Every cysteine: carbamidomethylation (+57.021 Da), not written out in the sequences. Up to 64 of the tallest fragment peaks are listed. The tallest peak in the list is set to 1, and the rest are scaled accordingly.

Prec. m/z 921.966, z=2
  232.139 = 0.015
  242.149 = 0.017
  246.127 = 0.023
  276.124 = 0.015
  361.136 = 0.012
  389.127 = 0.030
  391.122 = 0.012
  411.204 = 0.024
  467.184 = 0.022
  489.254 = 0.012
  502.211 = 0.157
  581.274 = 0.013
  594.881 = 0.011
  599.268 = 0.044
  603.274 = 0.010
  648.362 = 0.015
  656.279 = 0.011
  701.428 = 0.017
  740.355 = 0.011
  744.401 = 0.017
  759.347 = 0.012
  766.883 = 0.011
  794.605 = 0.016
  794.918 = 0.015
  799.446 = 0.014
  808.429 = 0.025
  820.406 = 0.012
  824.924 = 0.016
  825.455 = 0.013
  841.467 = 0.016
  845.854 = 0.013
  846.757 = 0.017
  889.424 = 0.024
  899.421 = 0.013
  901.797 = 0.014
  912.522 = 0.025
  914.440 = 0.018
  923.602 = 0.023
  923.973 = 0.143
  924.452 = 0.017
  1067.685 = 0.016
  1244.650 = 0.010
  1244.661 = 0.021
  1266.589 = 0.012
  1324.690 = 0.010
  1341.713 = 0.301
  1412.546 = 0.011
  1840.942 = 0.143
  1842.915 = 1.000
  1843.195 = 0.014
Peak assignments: 701.428 = y6; 1244.661 = y11; 1341.713 = y12 +P; 389.127 = b3 +PMC; 502.211 = b4 +I; 599.268 = b5 +P; 1324.690 = y12-NH3; 361.136 = a3; 1842.915 = p
Ranking:
1. PMCIPPPYADLGK(+86.04)AAR (40%)
Precursor neutral mass: 1841.917 Da

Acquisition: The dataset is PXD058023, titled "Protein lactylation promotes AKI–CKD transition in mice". Source species: Mus musculus. Conditions of this sample: material: kidney. Protease: trypsin. The instrument in this experiment was timsTOF Pro. Multiply charged fragments may be listed at their singly charged m/z, since the data were charge-deconvoluted.